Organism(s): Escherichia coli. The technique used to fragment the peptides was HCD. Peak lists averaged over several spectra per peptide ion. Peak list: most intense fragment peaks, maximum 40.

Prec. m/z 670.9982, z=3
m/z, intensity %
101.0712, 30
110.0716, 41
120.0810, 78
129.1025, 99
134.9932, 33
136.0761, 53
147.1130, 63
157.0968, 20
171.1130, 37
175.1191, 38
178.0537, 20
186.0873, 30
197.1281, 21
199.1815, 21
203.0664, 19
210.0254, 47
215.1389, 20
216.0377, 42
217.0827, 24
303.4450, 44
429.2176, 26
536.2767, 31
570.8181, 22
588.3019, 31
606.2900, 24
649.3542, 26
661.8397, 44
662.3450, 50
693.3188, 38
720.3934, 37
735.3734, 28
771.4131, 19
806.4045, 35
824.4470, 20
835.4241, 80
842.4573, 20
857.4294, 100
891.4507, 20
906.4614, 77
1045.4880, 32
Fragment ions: 129.1025 -> y1-18; 835.4241 -> y7; 120.0810 -> F immonium; 906.4614 -> y8; 147.1130 -> y1; 693.3188 -> b7; 720.3934 -> y6; 806.4045 -> b8; 536.2767 -> y4; 101.0712 -> Q immonium; 649.3542 -> y5; 606.2900 -> b6; 842.4573 -> y8-64; 203.0664 -> b2
Shortlist:
  SDGKAFSIGGGQADALM[Oxidation]LEK: very high, 99%
Elemental formula: C85H139N23O31S
Matched intensity: 43%
From protein: Antigen 43 (flu, P39180)
Taxon: Escherichia coli
Order taken from the database: S1-D2, G3-F6, G9-Q12, M17-E19